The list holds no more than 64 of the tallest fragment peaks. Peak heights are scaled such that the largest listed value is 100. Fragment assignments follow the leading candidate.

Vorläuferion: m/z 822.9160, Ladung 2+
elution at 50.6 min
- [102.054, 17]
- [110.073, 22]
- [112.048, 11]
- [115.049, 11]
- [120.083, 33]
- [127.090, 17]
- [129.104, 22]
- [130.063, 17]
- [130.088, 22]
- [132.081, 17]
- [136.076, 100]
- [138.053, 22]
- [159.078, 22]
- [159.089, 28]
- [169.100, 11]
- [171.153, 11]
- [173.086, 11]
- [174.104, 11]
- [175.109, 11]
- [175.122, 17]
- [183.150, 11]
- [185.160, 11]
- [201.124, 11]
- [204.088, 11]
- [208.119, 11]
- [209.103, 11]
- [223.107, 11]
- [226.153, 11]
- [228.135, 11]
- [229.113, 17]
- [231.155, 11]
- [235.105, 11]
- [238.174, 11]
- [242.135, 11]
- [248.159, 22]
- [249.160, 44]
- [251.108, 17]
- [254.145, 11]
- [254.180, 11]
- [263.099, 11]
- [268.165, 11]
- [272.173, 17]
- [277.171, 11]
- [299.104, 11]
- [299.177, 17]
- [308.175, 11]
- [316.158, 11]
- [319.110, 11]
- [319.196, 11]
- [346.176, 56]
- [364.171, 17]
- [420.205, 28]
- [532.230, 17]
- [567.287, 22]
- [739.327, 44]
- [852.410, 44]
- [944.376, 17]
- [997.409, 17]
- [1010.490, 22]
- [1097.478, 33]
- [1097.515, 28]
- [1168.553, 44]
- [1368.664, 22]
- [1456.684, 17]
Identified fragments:
248.159,y2 +TK
420.205,y4 +GD
567.287,y5 +F
739.327,y7 +GD
852.410,y8 +L
1010.490,y10 +SA
1097.515,y11 +S
1168.553,y12 +A
1368.664,y14 +SI
129.104,y1-H2O
130.088,y1-NH3
346.176,b3-H2O
249.160,a2
159.078,internal-AS
201.124,internal-SI
120.083,imm. F
136.076,imm. Y
Best hit: LYSIASSALGDFGDTK
ID confidence: 0.99
Alternatives: none in contention
Chemical formula: C73H113N17O26; Theoretical neutral mass: 1643.8043 Da; Precursor mass error: +8.0 ppm; Bond coverage: 9 of 15; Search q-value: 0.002; Neutral mass: 1643.817 Da; Stretches of unproven order: L1-Y2, S3-I4, S7-A8, G10-D11, G13-D14, T15-K16

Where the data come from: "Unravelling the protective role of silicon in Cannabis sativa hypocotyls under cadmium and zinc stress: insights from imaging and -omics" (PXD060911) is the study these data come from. Biological source: Cannabis sativa. The study asks how cadmium and zinc stress affect bast fibre formation in young hemp hypocotyls, and whether silicon protects against them. Plants were grown as control, silicon alone, cadmium, cadmium plus silicon, zinc, and zinc plus silicon, with 4 biological replicates each. Hypocotyl cell wall proteins were extracted in fractions and analysed by proteomics alongside microscopy. Conditions of this sample: material: hypocotyl; treatment: control. The peptides result from digestion with trypsin. The instrument in this experiment was TripleTOF 6600; ions were fragmented by CID.